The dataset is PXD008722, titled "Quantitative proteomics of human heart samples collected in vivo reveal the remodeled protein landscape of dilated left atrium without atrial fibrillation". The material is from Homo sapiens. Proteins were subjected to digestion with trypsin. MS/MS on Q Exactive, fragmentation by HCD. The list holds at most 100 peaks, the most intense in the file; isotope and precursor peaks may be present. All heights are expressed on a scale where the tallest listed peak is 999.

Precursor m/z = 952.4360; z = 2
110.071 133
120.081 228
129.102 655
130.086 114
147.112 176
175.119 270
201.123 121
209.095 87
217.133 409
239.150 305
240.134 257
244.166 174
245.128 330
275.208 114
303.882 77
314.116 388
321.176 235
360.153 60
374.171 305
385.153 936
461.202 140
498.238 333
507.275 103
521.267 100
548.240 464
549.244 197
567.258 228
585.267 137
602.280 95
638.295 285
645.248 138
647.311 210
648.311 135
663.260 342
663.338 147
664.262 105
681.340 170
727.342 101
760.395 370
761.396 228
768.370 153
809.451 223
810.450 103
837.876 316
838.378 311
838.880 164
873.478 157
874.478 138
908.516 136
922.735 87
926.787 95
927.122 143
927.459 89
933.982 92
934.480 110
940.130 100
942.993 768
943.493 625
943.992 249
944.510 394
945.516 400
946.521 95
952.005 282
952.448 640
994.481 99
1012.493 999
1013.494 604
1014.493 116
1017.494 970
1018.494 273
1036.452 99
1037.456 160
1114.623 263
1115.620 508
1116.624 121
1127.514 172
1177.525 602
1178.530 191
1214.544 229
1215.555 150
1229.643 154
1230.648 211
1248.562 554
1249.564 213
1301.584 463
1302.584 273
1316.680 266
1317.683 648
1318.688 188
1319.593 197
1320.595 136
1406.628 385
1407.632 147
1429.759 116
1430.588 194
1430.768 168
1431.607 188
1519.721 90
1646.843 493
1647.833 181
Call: C(pyrocam)VAALSAAC(cam)PQEAASTASR, 70%
Neutral mass: 1902.857 Da
Fragment matches:
175.12	y1
521.27	y5
663.34	y7
1017.49	y10
1177.53	y11
1248.56	y12
1319.59	y13
1406.63	y14
1519.72	y15
314.12	b3
385.15	b4
498.24	b5
585.27	b6
727.34	b8
1301.58	y13-H2O
567.26	b6-H2O
638.30	b7-H2O
1018.49	y10 isotope
1178.53	y11 isotope
1249.56	y12 isotope
1302.58	y13-H2O isotope
1320.60	y13 isotope
1407.63	y14 isotope